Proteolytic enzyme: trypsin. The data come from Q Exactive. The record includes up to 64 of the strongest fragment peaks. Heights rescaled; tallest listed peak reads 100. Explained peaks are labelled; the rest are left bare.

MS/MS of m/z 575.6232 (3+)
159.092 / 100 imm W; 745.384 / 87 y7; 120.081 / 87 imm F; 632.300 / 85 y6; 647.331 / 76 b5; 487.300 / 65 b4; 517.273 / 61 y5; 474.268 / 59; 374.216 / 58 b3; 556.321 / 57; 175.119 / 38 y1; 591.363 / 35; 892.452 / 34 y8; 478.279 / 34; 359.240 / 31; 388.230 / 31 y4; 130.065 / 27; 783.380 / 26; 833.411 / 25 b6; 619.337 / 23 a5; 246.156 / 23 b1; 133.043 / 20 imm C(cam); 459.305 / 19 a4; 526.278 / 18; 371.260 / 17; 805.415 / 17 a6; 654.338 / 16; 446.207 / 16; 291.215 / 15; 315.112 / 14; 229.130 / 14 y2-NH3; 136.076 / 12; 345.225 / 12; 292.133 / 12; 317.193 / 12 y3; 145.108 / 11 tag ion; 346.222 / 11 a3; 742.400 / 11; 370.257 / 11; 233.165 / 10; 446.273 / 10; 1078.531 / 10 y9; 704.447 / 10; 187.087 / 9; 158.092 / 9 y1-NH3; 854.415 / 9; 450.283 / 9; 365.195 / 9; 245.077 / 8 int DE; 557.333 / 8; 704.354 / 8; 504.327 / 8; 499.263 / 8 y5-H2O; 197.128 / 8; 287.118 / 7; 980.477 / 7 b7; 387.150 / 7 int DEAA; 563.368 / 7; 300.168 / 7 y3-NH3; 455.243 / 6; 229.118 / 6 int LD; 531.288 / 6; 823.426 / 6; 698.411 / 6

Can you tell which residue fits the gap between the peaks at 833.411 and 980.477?
The gap equals 147.066 and corresponds to phenylalanine (F), which has a residue mass of 147.068.

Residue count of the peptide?
Residues: 14.

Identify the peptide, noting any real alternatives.
1. (+144.10)-TGALC(+57.02)WFLDEAAAR (confidence 99%)

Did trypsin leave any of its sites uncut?
No, none.